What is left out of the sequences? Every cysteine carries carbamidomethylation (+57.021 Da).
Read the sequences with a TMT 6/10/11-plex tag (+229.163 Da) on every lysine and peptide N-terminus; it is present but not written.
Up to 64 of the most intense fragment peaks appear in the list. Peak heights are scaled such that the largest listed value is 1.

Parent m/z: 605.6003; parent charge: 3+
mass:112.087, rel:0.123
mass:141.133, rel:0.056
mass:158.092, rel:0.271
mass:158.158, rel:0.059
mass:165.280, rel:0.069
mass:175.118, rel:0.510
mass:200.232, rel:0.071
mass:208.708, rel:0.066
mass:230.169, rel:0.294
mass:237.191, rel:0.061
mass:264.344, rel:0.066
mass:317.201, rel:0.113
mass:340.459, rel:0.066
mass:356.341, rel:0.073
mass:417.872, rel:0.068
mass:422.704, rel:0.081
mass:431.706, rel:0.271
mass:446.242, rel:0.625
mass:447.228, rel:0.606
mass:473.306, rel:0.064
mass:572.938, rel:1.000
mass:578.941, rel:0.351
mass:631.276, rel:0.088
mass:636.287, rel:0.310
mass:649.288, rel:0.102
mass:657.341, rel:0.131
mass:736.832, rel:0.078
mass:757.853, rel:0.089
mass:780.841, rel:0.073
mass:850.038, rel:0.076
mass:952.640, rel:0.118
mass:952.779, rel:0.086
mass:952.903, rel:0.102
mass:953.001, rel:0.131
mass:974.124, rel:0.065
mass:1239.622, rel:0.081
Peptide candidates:
#1 SEPNS(ph)EGRSDGGSAR [0.90]
#2 SEPNSEGRS(ph)DGGSAR [0.05]
Positional isomers that this scan does not fully resolve.
Formula: C64[13C]4H113N23[15N]O32P
Intensity explained: 70%
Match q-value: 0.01
From protein: Cilia- and flagella-associated protein 91 (CHLRE_07g330700v5, A0A2K3DJU2)
Location: 920-934
Species: Chlamydomonas reinhardtii
Neutral mass: 1813.779 Da
Residues whose order the peaks leave open: P3-N4, S5-E6, G7-R8, S9-D10, G11-A14
Fragment annotation (best match): 175.118 = y1 +R; 447.228 = y5; 649.288 = y7 +SD; 431.706 = y9++ +GR; 317.201 = b1 +S; 446.242 = b2 +E; 657.341 = b4 +PN; 158.092 = y1-NH3; 631.276 = y7-H2O; 422.704 = y9-H2O++; 636.287 = y13-H3PO4++; 572.938 = prec-H3PO4+++; 112.087 = imm(R-NH3); 230.169 = whole tag

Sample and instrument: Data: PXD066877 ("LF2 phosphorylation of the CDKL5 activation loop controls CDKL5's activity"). Material from Chlamydomonas reinhardtii was analysed. Recorded for this sample: method: TMT 6-plex, Q Exactive Plus. Proteins were proteolysed with trypsin. The peptide ions were fragmented by HCD.